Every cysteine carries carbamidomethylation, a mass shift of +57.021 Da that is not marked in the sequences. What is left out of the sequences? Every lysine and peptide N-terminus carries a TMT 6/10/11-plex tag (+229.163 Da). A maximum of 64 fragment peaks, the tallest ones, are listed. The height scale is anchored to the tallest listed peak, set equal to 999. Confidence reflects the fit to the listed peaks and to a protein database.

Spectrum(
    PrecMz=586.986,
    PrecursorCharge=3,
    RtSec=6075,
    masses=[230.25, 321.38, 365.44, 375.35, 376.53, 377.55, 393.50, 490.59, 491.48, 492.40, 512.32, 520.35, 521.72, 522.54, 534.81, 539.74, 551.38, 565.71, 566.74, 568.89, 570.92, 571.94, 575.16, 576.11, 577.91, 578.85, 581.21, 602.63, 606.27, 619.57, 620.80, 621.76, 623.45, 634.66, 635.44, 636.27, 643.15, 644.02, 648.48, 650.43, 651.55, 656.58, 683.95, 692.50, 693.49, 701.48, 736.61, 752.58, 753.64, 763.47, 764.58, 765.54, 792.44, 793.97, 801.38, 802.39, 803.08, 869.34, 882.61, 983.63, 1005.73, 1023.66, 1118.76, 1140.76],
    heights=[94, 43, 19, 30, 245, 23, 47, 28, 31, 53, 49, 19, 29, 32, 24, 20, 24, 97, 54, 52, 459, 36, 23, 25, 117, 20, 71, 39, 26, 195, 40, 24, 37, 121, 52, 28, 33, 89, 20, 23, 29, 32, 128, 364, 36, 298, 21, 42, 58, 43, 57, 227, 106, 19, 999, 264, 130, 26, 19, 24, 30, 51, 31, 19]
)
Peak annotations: y1 +K = 376.53 | y2 +D = 491.48 | y3 +Q = 619.57 | y7 = 1023.66 | y7²⁺ = 512.32 | y8²⁺ +L = 568.89 | y9²⁺ +M = 634.66 | y10²⁺ +V = 683.95 | b1 +Y = 393.50 | b2 +V = 492.40 | b3 +M = 623.45 | b4 +L = 736.61 | b8 = 1140.76 | b8²⁺ = 570.92 | b10²⁺ +QD = 692.50 | y1 M+1 = 377.55
Peptide: YVMLPVADQDK and a sodium ion in place of a proton (+21.982 Da), position not fixed by the fragments
Confidence: 0.90
Also possible: none in contention
Observed mass: 1757.936 Da

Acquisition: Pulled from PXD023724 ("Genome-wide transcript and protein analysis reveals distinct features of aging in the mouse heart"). The sample is from Mus musculus. Conditions of this sample: strain: Diversity Outbred; material: heart; mixed in run: 10 mice of ages 6, 12 and 18 months, both sexes. enzyme=trypsin. Fragmentation was carried out by CID, with Orbitrap Fusion as the instrument. Fragment masses are of low resolution, good to about 0.5 m/z.